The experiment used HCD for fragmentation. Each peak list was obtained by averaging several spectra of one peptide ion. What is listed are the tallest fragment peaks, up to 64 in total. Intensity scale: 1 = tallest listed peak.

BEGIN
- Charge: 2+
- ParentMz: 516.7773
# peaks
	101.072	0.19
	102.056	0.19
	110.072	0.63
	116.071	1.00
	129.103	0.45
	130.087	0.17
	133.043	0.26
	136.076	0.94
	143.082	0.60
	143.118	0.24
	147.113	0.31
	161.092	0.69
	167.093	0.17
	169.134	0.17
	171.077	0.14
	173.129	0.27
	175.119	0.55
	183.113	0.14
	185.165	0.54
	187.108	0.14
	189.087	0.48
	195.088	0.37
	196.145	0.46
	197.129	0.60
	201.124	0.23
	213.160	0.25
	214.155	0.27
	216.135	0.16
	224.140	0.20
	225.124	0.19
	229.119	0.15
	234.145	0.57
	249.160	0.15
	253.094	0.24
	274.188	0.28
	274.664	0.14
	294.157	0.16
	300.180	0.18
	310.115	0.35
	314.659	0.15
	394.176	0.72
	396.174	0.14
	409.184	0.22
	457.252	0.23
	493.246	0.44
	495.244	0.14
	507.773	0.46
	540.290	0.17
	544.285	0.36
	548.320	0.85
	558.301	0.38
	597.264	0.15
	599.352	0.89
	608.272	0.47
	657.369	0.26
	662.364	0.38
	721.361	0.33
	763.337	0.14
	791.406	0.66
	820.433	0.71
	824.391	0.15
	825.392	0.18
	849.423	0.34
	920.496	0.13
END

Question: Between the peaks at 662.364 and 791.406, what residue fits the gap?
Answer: The difference is 129.042, which corresponds to glutamate (E), residue mass 129.043.

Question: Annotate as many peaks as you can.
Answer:
imm Y	136.076
y4	548.320
y6	791.406
y1	175.119
precursor-18(2+)	507.773
y5	662.364
a2	214.155
b2-18	224.140
a1	101.072
b2-17	225.124
imm E	102.056
y4(2+)	274.664

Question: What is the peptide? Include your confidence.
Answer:
* QLENPYIR | 0.99

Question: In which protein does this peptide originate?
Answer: Uncharacterized protein YcjY (ycjY, P76049), residues 82 to 89.

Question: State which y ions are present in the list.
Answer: y1, y4, y5 and y6.

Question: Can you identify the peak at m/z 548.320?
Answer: Ion: y4. m/z: 548.320. Corresponds to the last 4 residues (PYIR), charge 1+.